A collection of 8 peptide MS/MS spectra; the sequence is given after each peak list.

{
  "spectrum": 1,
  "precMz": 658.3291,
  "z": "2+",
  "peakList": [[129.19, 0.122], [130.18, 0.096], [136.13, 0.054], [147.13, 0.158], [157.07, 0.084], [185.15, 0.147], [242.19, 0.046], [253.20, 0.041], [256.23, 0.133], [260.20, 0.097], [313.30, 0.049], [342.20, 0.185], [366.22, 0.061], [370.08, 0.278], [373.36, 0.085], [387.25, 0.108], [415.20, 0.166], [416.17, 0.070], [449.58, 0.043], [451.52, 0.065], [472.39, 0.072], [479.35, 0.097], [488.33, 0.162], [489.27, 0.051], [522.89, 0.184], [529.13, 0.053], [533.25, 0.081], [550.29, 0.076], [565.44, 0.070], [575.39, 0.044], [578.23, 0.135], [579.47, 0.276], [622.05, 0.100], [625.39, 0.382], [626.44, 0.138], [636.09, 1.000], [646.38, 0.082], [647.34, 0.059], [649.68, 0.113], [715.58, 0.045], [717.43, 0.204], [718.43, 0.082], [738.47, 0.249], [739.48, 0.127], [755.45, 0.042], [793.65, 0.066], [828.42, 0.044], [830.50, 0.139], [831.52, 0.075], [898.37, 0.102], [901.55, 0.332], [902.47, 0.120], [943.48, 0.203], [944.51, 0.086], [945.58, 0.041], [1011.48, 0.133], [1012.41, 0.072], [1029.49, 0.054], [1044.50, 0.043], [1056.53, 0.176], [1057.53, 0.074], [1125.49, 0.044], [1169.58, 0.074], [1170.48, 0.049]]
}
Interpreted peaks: 129.19 = y1-H2O, 136.13 = imm Y, 147.13 = y1, 242.19 = y2-H2O, 260.20 = y2, 313.30 = y5^2, 373.36 = y3, 387.25 = a2, 415.20 = b2, 451.52 = y7^2, 488.33 = y4, 489.27 = y4 13C, 550.29 = a3, 578.23 = b3, 625.39 = y5, 626.44 = y5 13C, 649.68 = precursor-H2O^2, 738.47 = y6, 739.48 = y6 13C, 828.42 = b5, 901.55 = y7, 902.47 = y7 13C, 943.48 = b6, 944.51 = b6 13C, 1056.53 = b7, 1057.53 = b7 13C, 1169.58 = b8, 1170.48 = b8 13C
Putative peptide: C[+125.0477]WYIHDLLK (prob. 0.90)
Source protein: Ubiquitin-fold modifier-conjugating enzyme 1 (UFC1, Q9Y3C8)

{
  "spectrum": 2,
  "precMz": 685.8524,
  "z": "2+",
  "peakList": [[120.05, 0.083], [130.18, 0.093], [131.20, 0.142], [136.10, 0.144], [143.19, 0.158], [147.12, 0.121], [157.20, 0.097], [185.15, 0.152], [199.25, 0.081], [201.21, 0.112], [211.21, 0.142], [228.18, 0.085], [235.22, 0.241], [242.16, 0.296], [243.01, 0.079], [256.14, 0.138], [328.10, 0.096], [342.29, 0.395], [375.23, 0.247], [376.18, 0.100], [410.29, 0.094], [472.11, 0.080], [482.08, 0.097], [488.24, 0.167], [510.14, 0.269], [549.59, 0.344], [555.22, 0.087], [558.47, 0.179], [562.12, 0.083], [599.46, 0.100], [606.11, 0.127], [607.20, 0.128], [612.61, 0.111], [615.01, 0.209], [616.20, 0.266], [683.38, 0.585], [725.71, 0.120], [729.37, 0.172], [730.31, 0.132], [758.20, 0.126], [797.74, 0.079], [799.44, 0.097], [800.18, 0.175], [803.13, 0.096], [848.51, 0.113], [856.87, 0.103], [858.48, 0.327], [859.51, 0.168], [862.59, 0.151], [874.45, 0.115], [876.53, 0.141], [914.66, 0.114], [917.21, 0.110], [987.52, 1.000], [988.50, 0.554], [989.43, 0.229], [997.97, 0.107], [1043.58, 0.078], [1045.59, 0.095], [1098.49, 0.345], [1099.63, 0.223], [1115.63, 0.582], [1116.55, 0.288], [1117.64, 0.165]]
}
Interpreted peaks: 130.18 = y1-NH3, 143.19 = b2, 147.12 = y1, 228.18 = a3, 256.14 = b3, 375.23 = y2, 488.24 = y3, 549.59 = y8-H2O^2, 558.47 = y8^2, 615.01 = y9^2, 616.20 = y4, 729.37 = y5, 858.48 = y6, 859.51 = y6 13C, 987.52 = y7, 988.50 = y7 13C, 1115.63 = y8, 1116.55 = y8 13C
Putative peptide: AALQEELQLC[+125.0477]K (prob. 0.90)
Source protein: Fatty acid synthase (FASN, P49327)

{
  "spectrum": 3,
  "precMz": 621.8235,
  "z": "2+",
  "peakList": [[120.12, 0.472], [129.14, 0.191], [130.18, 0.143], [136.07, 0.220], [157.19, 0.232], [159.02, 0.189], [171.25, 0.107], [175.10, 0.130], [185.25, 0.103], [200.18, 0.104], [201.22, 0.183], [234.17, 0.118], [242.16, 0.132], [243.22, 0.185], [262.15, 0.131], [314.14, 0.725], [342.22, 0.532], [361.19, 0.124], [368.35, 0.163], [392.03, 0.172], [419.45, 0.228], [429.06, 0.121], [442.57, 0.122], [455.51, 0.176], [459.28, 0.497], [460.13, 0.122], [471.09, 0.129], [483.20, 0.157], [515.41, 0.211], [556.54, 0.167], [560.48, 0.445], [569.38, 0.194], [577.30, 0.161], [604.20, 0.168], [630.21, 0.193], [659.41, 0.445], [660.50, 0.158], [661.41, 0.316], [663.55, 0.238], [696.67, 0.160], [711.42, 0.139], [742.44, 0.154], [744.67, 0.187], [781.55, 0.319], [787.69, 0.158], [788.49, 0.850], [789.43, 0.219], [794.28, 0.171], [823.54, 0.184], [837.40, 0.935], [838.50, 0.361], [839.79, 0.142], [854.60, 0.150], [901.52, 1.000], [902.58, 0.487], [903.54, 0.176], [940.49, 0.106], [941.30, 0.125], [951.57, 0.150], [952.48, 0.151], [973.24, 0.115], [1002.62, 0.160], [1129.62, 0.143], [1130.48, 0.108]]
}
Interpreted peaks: 129.14 = y1-H2O, 234.17 = y2, 314.14 = a2, 342.22 = b2, 459.28 = y4, 460.13 = y4 13C, 560.48 = y5, 659.41 = y6, 660.50 = y6 13C, 788.49 = y7, 789.43 = y7 13C, 901.52 = y8, 902.58 = y8 13C, 1129.62 = y9, 1130.48 = y9 13C
Putative peptide: LC[+125.0477]IEVTPQSK (prob. 0.90)
Source protein: ATP-binding cassette sub-family E member 1 (ABCE1, P61221)

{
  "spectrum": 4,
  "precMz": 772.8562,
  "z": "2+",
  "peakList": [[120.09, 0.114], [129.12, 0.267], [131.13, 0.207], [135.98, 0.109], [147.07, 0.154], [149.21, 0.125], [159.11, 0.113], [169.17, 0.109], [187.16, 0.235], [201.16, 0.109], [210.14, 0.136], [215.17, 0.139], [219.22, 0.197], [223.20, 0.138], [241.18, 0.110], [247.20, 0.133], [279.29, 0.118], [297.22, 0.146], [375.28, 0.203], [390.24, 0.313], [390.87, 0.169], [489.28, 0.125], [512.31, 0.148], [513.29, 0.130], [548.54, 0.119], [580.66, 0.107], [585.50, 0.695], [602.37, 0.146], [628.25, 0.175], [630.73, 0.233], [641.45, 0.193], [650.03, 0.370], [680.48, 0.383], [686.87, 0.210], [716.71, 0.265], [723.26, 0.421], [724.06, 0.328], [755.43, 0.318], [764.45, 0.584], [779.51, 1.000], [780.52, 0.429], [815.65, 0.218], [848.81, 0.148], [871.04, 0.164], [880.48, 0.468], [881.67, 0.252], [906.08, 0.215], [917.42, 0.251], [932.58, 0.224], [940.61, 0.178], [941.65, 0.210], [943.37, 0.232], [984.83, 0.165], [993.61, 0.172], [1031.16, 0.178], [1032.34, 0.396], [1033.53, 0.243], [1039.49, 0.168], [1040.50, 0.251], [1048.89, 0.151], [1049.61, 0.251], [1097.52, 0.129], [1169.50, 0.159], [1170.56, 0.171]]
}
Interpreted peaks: 120.09 = imm F, 129.12 = y1-H2O, 147.07 = y1, 219.22 = a2, 247.20 = b2, 375.28 = y2, 489.28 = y3, 585.50 = y9^2, 602.37 = y4, 628.25 = b5, 650.03 = y10^2, 723.26 = y11^2, 917.42 = y7, 943.37 = b8, 1032.34 = y8, 1033.53 = y8 13C, 1169.50 = y9, 1170.56 = b10
Putative peptide: VFEHDSVELNC[+125.0477]K (prob. 0.90)
Source protein: S-formylglutathione hydrolase (ESD, P10768)

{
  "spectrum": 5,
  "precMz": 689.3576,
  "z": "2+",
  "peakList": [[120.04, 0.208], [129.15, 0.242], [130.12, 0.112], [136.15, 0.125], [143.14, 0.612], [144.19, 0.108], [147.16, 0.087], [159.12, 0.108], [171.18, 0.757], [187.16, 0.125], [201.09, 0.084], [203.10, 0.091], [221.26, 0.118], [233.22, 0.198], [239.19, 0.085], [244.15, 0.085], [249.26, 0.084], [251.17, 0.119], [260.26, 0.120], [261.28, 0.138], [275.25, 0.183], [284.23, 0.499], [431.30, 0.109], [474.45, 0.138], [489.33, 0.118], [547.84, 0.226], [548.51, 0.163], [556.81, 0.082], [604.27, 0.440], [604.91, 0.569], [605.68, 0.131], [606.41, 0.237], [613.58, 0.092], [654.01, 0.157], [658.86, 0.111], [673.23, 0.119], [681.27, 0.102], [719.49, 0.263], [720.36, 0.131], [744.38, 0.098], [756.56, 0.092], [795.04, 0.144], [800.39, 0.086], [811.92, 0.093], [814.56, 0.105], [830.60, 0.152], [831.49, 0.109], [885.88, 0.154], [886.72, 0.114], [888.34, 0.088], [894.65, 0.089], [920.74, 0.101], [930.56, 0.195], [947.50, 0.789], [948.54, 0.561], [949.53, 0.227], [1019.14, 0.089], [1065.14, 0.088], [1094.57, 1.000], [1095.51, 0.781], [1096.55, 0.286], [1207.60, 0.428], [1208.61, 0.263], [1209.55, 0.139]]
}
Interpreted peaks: 120.04 = imm F, 129.15 = y1-H2O, 143.14 = a2, 147.16 = y1, 171.18 = b2, 275.25 = y2, 284.23 = b3, 431.30 = b4, 474.45 = y7^2, 547.84 = y8^2, 604.27 = y9^2, 606.41 = y5, 654.01 = y10^2, 719.49 = y6, 720.36 = y6 13C, 947.50 = y7, 948.54 = y7 13C, 1094.57 = y8, 1095.51 = y8 13C, 1207.60 = y9, 1208.61 = y9 13C
Putative peptide: AVLFC[+125.0477]LSEDKK (prob. 0.90)
Source protein: Cofilin-1 (CFL1, P23528)

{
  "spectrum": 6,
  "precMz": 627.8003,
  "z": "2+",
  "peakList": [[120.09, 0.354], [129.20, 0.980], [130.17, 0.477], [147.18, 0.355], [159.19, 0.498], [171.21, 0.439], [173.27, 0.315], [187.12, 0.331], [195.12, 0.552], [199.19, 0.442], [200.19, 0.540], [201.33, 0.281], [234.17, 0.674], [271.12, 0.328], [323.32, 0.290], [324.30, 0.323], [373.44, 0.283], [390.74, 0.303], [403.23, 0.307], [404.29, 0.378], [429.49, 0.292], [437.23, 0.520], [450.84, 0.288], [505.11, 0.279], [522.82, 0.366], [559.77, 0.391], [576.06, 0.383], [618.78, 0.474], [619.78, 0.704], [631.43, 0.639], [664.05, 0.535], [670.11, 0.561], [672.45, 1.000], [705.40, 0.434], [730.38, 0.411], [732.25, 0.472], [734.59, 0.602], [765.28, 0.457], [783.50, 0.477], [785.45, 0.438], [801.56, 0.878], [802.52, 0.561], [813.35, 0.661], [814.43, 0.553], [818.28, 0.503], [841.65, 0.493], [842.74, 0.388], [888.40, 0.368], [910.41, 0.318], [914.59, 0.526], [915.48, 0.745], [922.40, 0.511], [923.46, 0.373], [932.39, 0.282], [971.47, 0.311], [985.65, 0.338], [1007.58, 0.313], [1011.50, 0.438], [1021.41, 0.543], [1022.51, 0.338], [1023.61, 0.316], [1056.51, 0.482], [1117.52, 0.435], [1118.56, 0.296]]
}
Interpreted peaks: 147.18 = y1, 159.19 = imm W, 195.12 = b2, 234.17 = y2, 404.29 = y4, 437.23 = b4, 618.78 = precursor-H2O^2, 818.28 = y6, 922.40 = b7, 923.46 = b7 13C, 1021.41 = b8, 1022.51 = b8 13C, 1117.52 = y9, 1118.56 = y9 13C
Putative peptide: HGELWC[+125.0477]AVSK (prob. 0.90)
Source protein: Pre-mRNA-processing factor 6 (PRPF6, O94906)

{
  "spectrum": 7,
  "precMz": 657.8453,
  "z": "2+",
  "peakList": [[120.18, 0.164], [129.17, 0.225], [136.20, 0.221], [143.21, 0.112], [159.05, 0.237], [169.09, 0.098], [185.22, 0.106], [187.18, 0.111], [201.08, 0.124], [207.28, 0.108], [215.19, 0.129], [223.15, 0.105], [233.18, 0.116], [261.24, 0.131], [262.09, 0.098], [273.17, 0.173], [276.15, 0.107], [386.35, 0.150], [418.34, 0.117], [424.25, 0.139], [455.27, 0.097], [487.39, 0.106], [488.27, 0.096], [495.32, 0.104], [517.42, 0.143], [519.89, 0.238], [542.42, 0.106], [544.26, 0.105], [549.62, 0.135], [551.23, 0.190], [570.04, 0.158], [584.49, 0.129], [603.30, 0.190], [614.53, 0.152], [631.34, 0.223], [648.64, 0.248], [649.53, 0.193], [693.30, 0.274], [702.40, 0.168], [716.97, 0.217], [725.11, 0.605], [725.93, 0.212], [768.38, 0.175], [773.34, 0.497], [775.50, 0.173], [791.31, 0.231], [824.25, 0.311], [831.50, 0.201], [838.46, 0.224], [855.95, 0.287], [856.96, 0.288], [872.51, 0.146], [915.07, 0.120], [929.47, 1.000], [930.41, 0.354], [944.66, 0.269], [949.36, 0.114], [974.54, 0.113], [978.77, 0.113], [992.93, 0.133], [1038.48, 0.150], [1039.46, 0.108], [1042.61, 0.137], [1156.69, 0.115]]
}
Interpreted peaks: 159.05 = b2, 273.17 = b4, 542.42 = b7, 603.30 = y4, 614.53 = y12^2, 702.40 = y5, 773.34 = y6, 872.51 = y7, 929.47 = y8, 930.41 = y8 13C, 1042.61 = y9, 1156.69 = y11
Putative peptide: SAGGIGVAVSC[+125.0477]IR (prob. 0.90)
Source protein: Ribonucleoside-diphosphate reductase large subunit (RRM1, P23921)

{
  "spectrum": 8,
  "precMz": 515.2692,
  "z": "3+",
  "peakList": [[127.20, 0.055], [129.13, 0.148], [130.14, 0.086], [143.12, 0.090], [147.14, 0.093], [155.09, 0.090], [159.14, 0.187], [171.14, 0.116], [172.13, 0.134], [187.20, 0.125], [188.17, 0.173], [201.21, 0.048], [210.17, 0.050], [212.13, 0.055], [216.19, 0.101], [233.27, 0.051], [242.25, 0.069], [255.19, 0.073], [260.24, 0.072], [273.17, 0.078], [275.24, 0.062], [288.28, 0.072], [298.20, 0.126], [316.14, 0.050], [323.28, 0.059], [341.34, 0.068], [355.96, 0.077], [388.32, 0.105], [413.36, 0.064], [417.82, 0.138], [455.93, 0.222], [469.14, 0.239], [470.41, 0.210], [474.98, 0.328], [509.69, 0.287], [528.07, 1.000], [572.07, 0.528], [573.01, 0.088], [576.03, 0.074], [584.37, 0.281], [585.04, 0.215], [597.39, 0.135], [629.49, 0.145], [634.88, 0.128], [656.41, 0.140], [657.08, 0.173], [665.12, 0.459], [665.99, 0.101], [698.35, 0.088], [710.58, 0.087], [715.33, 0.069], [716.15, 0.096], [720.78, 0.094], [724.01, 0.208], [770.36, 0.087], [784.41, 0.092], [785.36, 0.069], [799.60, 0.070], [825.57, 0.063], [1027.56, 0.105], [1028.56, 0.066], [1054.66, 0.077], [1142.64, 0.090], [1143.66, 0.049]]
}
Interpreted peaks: 129.13 = y1-H2O, 147.14 = y1, 159.14 = imm W, 188.17 = a2, 216.19 = b2, 275.24 = y2, 388.32 = y3, 572.07 = y9^2, 629.49 = y5, 665.12 = y10^2, 715.33 = y11^2, 799.60 = y7, 1027.56 = y8, 1028.56 = y8 13C, 1142.64 = y9, 1143.66 = y9 13C
Putative peptide: NTWDC[+125.0477]GLQILKK (prob. 0.90)
Source protein: Tricarboxylate transport protein, mitochondrial (SLC25A1, P53007)

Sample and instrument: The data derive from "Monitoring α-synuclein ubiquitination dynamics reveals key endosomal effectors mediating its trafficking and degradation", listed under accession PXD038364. Organism of origin: Homo sapiens. Enzyme: trypsin. Fragment masses are of low resolution, good to about 0.5 m/z.